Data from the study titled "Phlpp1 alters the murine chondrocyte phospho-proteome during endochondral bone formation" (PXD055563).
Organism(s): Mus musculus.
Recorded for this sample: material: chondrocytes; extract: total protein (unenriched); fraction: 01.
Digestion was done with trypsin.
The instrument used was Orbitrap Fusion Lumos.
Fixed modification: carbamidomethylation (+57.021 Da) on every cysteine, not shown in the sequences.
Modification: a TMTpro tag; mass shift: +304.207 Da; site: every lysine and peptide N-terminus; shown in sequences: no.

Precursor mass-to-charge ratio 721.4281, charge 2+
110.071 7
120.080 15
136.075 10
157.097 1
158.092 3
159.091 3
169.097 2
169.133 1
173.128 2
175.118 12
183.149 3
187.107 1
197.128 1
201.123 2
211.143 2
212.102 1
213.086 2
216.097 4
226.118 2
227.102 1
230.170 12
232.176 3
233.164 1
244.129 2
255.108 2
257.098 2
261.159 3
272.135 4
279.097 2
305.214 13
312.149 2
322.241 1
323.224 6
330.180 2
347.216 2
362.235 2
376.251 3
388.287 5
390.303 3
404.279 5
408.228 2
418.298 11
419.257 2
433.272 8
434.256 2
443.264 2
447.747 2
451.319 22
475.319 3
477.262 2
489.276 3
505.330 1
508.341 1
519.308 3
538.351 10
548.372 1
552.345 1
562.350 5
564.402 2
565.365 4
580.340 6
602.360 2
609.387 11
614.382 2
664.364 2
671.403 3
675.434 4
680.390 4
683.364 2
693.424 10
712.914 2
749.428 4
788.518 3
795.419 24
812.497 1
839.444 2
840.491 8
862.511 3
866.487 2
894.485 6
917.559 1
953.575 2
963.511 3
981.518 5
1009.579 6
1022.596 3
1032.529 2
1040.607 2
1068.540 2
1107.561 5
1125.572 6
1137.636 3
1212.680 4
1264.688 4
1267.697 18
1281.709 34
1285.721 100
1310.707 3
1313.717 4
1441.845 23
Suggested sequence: QFLFLSINR
How sure: high
Molecular formula: C62[13C]7H109N15[15N]2O16
Monoisotopic mass: 1440.8414 Da
Precursor error: +0.2 ppm
Intensity explained: 23%
Cleavages seen: 7 of 8
From protein: Alpha-1,3/1,6-mannosyltransferase ALG2 (Alg2, Q9DBE8)
Protein's organism: Mus musculus
Measured neutral mass: 1440.842 Da
Order not fixed by the main ion series: I7-N8
Matched peaks:
mz,ion
120.08,F immonium
158.09,y1-NH3
175.12,y1
272.14,y2-NH3
305.21,whole tag
433.27,b1
489.28,y4
552.35,a2
580.34,b2
602.36,y5
693.42,b3
712.91,precursor-NH3^2
749.43,y6
812.50,a4
840.49,b4
862.51,y7
953.58,b5
1009.58,y8
1022.60,b6-H2O
1040.61,b6
1441.85,precursor